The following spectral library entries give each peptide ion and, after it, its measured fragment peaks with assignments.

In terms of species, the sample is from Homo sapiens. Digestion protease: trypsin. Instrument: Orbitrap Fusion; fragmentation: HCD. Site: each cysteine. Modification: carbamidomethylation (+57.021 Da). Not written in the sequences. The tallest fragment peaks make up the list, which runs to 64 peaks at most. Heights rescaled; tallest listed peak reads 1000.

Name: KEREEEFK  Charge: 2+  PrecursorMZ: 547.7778
120.081 ... 195 [F immonium]
129.102 ... 603 [y_1-18]
130.086 ... 311 [y_1-17]
136.076 ... 57
147.113 ... 556 [y_1]
175.119 ... 153
186.123 ... 98
204.134 ... 575
218.150 ... 55
223.108 ... 362
231.062 ... 65
251.102 ... 101
270.110 ... 67
276.172 ... 69 [y_2-18]
284.171 ... 71
288.122 ... 45
294.181 ... 491 [y_2]
312.157 ... 44
317.219 ... 512
342.218 ... 42
344.147 ... 51
345.226 ... 62
387.195 ... 48
392.683 ... 54 [b_6-17^2]
401.198 ... 93
405.216 ... 61 [y_3-18]
414.246 ... 48 [b_3]
432.242 ... 109
452.219 ... 81
456.260 ... 43
460.727 ... 270
474.723 ... 144 [b_7^2]
483.734 ... 79 [y_7^2]
503.295 ... 94
529.274 ... 78
529.303 ... 70
530.269 ... 97
530.756 ... 47
538.776 ... 164 [prec-18^2]
539.268 ... 279 [prec-17^2]
539.763 ... 101
543.293 ... 47 [b_4]
585.307 ... 60
637.301 ... 43
644.336 ... 91 [a_5]
654.330 ... 52
655.316 ... 67
672.333 ... 273 [b_5]
726.302 ... 76
743.317 ... 111
756.366 ... 47
773.381 ... 294 [a_6]
774.395 ... 68
784.349 ... 135 [b_6-17]
801.375 ... 1000 [b_6]
819.402 ... 57 [y_6-18]
837.427 ... 68
844.368 ... 95
903.444 ... 58
920.447 ... 367 [a_7]
931.427 ... 82
948.442 ... 469 [b_7]
965.489 ... 65
966.454 ... 290 [y_7]
Confidence: almost certain

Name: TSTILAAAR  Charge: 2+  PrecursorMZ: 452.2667
120.081 ... 74
127.050 ... 13
129.102 ... 73
130.086 ... 18
136.076 ... 41
143.082 ... 85 [internal AA]
143.117 ... 23
147.112 ... 23
158.093 ... 34 [y_1-17]
161.092 ... 159 [a_2]
169.134 ... 85
171.076 ... 94 [b_2-18]
171.112 ... 15
175.119 ... 147 [y_1]
183.149 ... 17
185.129 ... 34 [internal LA]
185.166 ... 28
187.144 ... 167 [internal TI-28]
189.087 ... 77 [b_2]
197.129 ... 65 [internal TI-18]
199.180 ... 26 [internal IL-28]
210.087 ... 15
215.139 ... 60 [internal TI]
226.118 ... 15
227.175 ... 21 [internal IL]
228.097 ... 17
229.130 ... 60 [y_2-17]
238.155 ... 34
241.019 ... 15
244.129 ... 15
246.155 ... 21 [y_2]
254.113 ... 103
256.167 ... 36 [internal LAA]
266.150 ... 26
272.124 ... 163 [b_3-18]
284.161 ... 27
290.134 ... 23 [b_3]
296.160 ... 13
300.166 ... 70 [y_3-17]
310.211 ... 18 [internal TIL-18]
317.193 ... 117 [y_3]
326.171 ... 26
327.203 ... 17 [internal LAAA]
328.222 ... 19 [internal TIL]
339.204 ... 25
371.205 ... 39 [y_4-17]
372.203 ... 13
375.225 ... 15
385.207 ... 33 [b_4-18]
388.230 ... 467 [y_4]
399.263 ... 16 [internal TILA]
448.236 ... 18
484.288 ... 39 [y_5-17]
501.315 ... 1000 [y_5]
585.297 ... 16
614.400 ... 377 [y_6]
633.292 ... 14
656.326 ... 22
671.423 ... 26
715.447 ... 395 [y_7]
766.458 ... 15
784.460 ... 15
785.374 ... 18
802.478 ... 83 [y_8]
Confidence: almost certain

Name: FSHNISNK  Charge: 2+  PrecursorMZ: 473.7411
120.081 ... 570 [F immonium]
129.102 ... 1000 [y_1-18]
130.087 ... 285 [y_1-17]
133.043 ... 433
136.076 ... 861
147.113 ... 372 [y_1]
152.082 ... 173
156.077 ... 140
161.092 ... 312
164.082 ... 170
175.119 ... 654
182.093 ... 189
189.086 ... 171
207.113 ... 174 [a_2]
225.098 ... 201
226.119 ... 278
239.114 ... 266
252.109 ... 318
257.161 ... 142
261.156 ... 144 [y_2]
262.152 ... 168
266.161 ... 301
273.179 ... 610
284.172 ... 454
294.120 ... 172
306.119 ... 253
339.140 ... 189 [internal SHN]
348.187 ... 365 [y_3]
356.690 ... 461 [y_6^2]
363.141 ... 189
365.197 ... 147
370.707 ... 291
372.164 ... 182 [b_3]
375.139 ... 215
379.220 ... 916
381.151 ... 249
385.220 ... 265
393.148 ... 426
400.207 ... 263 [y_7^2]
411.156 ... 248
422.735 ... 262
451.249 ... 141
452.228 ... 172 [internal SHNI]
456.258 ... 536
461.271 ... 187 [y_4]
486.209 ... 290 [b_4]
526.203 ... 166
528.326 ... 162
544.216 ... 189
556.215 ... 202
567.293 ... 250
574.225 ... 141
575.315 ... 532 [y_5]
585.300 ... 369
601.336 ... 180
602.330 ... 189
627.249 ... 182
639.248 ... 179
643.353 ... 228
712.377 ... 197 [y_6]
740.405 ... 256
745.329 ... 385
757.429 ... 166
799.408 ... 139 [y_7]
Confidence: almost certain

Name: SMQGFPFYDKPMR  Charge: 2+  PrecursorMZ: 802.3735
120.081 ... 240 [F immonium]
129.102 ... 83
136.075 ... 99 [Y immonium]
141.066 ... 48
143.081 ... 94
147.113 ... 56
169.060 ... 131
173.454 ... 47
175.119 ... 65 [y_1]
186.087 ... 327 [internal QG]
191.084 ... 70 [a_2]
214.841 ... 48
218.150 ... 82
237.125 ... 51
245.131 ... 55 [internal FP]
249.123 ... 99
277.119 ... 75
288.134 ... 75
316.127 ... 71
333.155 ... 133 [internal QGF]
381.212 ... 93
403.211 ... 72 [y_3]
404.159 ... 86 [b_4]
468.243 ... 114
523.225 ... 98
527.259 ... 132 [y_8^2]
531.307 ... 294 [y_4]
533.212 ... 74 [b_5-18]
560.224 ... 64
601.297 ... 87
631.318 ... 62
667.279 ... 60
710.374 ... 147
772.364 ... 55
793.420 ... 87
804.391 ... 55
809.420 ... 160
810.440 ... 99
920.472 ... 56
956.471 ... 64 [y_7]
1036.500 ... 82 [y_8-17]
1053.520 ... 1000 [y_8]
1140.536 ... 162
1141.554 ... 291
1252.576 ... 70
1257.610 ... 198 [y_10]
1270.585 ... 158
1385.677 ... 68 [y_11]
1417.654 ... 75
Confidence: almost certain

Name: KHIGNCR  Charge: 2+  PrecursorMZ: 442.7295
129.102 ... 385
130.085 ... 69
147.113 ... 137
169.133 ... 61
175.119 ... 108 [y_1]
197.129 ... 50
198.123 ... 49
204.134 ... 273
223.156 ... 213
225.097 ... 38
226.081 ... 34
226.119 ... 150
226.154 ... 65
231.124 ... 320
239.150 ... 70
240.134 ... 51
243.107 ... 43
244.166 ... 195
249.134 ... 52 [b_2-17]
251.150 ... 102
266.161 ... 41 [b_2]
279.144 ... 41
318.124 ... 47 [y_2-17]
319.161 ... 120
328.675 ... 33
340.161 ... 53
354.141 ... 44
376.171 ... 47
378.682 ... 278 [y_6^2]
384.686 ... 94
385.177 ... 152
393.199 ... 73
393.691 ... 512
414.246 ... 33
429.212 ... 45
430.191 ... 34
433.736 ... 43
447.218 ... 44
468.223 ... 37
489.185 ... 40 [y_4-17]
496.263 ... 55
506.214 ... 726 [y_4]
519.289 ... 60
543.245 ... 38
544.241 ... 60
560.279 ... 50
561.263 ... 254
566.224 ... 47
583.250 ... 140
602.274 ... 64 [y_5-17]
612.350 ... 157
619.300 ... 1000 [y_5]
628.319 ... 73
640.344 ... 252
654.289 ... 69
656.350 ... 48
658.278 ... 36
671.312 ... 130
672.297 ... 196
688.344 ... 39
689.324 ... 207
739.339 ... 49
756.354 ... 236 [y_6]
786.370 ... 138
Confidence: highly likely